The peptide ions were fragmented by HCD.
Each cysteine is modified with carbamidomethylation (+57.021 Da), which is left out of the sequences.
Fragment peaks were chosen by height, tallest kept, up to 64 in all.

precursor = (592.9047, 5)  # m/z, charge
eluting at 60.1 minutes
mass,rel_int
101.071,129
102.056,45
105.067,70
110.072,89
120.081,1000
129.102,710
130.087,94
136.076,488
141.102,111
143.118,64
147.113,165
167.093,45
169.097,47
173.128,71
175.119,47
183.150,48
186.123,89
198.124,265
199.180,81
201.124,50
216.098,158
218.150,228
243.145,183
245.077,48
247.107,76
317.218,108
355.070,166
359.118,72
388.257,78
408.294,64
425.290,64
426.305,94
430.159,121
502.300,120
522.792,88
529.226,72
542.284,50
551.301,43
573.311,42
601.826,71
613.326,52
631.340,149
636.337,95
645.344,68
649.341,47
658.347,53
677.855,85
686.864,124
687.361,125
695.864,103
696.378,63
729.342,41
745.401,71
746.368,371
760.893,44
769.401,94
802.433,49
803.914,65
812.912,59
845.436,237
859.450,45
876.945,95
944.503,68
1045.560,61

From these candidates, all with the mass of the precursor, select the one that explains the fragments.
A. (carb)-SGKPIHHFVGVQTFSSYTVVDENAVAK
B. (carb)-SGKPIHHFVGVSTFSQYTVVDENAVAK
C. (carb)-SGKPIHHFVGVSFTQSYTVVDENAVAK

Selected: B, (carb)-SGKPIHHFVGVSTFSQYTVVDENAVAK.

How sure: 99%
Matched peaks:
120.081,imm. F
129.102,y1-H2O
136.076,imm. Y
746.368,y7
845.436,y8
218.150,y2
147.113,y1
216.098,internal SQ
631.340,y6
101.071,imm. Q
687.361,b13-NH3²⁺
686.864,b13-H2O²⁺
430.159,internal DENA
502.300,y5
317.218,y3
695.864,b13²⁺
636.337,b12-H2O²⁺
876.945,b16²⁺
769.401,b14²⁺
130.087,y1-NH3
186.123,internal GK
110.072,imm. H
388.257,y4
359.118,internal DEN
601.826,b11²⁺
944.503,y9
645.344,b12²⁺
803.914,b15-H2O²⁺
1045.560,y10
812.912,b15²⁺
613.326,y6-H2O
201.124,y2-NH3
542.284,b15³⁺
245.077,internal DE
102.056,imm. E
760.893,b14-NH3²⁺
729.342,y7-NH3